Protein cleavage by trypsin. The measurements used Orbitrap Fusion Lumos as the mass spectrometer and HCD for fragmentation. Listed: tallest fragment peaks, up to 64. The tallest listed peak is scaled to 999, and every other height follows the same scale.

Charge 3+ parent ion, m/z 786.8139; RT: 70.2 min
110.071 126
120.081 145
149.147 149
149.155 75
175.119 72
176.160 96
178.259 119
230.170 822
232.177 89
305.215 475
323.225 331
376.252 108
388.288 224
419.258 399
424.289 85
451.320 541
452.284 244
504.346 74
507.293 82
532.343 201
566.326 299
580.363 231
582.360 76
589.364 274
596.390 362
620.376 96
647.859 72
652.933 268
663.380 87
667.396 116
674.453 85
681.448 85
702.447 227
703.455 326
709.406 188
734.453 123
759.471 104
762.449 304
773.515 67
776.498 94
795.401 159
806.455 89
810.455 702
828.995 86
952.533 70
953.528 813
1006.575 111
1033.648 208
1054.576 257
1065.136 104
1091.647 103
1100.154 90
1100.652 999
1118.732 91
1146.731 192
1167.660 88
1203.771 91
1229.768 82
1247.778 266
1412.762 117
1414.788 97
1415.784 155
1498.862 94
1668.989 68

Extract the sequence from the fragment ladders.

At charge 3+, a precursor m/z of 786.8139 gives a neutral mass of 2357.420 Da.

y series, C-terminal residue first, counted from water plus a proton (19.018):
y1 451.320: +432.302 = K(+304.21)
y2 580.363: +129.043 = E
y3 709.406: +129.043 = E
y5 953.528: +244.122 = a mass that would fit F + P, or L/I + M
y6 1054.576: +101.048 = T
y7 1167.660: +113.084 = L/I
Remainder from the last y ion to MH+: 1190.77 = a gap that this step does not resolve

Here is the b series, read from the N-terminus and starting from a proton (1.007):
b1 419.258: +418.251 = N with the terminal +304.21
b2 532.343: +113.085 = L/I
b3 589.364: +57.021 = G
b4 702.447: +113.083 = L/I
b5 759.471: +57.024 = G

Across the two ladders, b 759.471 to the complement of y 1167.660: 432.30 = K(+304.21)

That gives [TMTpro]-NLGLGK[TMTpro]LT[gap 244.122]EEK[TMTpro]; these steps do not settle the rest. Any L could be I.

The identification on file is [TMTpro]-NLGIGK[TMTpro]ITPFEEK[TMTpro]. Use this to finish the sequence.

244.122 = PF (calculated 244.121)
Peptide mass: 2357.414 Da (calculated).

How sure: confident, 99%
Interpreted peaks: [(451.320, "y1"), (580.363, "y2"), (709.406, "y3"), (953.528, "y5"), (1054.576, "y6"), (1167.660, "y7"), (828.995, "y9++"), (419.258, "b1"), (532.343, "b2"), (589.364, "b3"), (702.447, "b4"), (759.471, "b5"), (596.390, "b6++"), (652.933, "b7++"), (703.455, "b8++"), (504.346, "a2"), (674.453, "a4"), (120.081, "immonium F"), (305.215, "whole tag")]